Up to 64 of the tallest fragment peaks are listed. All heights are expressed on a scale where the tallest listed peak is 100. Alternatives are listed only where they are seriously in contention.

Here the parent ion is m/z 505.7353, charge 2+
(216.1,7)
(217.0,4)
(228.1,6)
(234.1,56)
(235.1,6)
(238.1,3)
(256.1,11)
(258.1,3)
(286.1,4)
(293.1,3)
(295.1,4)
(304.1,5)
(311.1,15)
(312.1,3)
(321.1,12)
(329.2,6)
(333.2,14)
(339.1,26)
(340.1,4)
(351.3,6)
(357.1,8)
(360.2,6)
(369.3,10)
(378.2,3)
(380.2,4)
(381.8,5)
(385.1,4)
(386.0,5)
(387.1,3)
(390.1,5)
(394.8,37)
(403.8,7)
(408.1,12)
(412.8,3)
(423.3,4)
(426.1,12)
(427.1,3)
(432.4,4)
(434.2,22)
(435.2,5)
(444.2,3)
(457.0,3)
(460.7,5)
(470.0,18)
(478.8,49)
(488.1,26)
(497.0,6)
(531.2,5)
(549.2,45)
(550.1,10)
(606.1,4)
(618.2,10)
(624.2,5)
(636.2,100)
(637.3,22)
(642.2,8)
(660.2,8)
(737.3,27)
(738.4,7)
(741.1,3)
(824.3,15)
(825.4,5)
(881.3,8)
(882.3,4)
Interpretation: EGSTSDTVSK (very high)
Formula: C39H67N11O20
Calculated monoisotopic mass: 1009.4564 Da
Precursor mass error: -0.3 ppm
Bonds covered: 8 of 9
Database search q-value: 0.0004
Taxon: Bacillus subtilis
What each peak is: y2-H2O+ (216.1), y2+ (234.1), b3-H2O+ (256.1), y3+ (333.2), b4-H2O+ (357.1), y7++ (369.3), y4+ (434.2), y4+ isotope (435.2), y5-H2O+ (531.2), y5+ (549.2), y5+ isotope (550.1), y6-H2O+ (618.2), y6+ (636.2), y6+ isotope (637.3), b7-H2O+ (660.2), y7+ (737.3), y7+ isotope (738.4), y8+ (824.3), y8+ isotope (825.4), y9+ (881.3), y9+ isotope (882.3)

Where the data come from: The origin of the sample is Bacillus subtilis subsp. subtilis NCIB 3610 = ATCC 6051 = DSM 10. Recorded for this sample: strain: NCIB 3610; material: pellicle biofilm cells; time: 32 h. Proteins were subjected to digestion with trypsin. Dissociation method: HCD. Expect fragment mass errors of up to 0.5 m/z.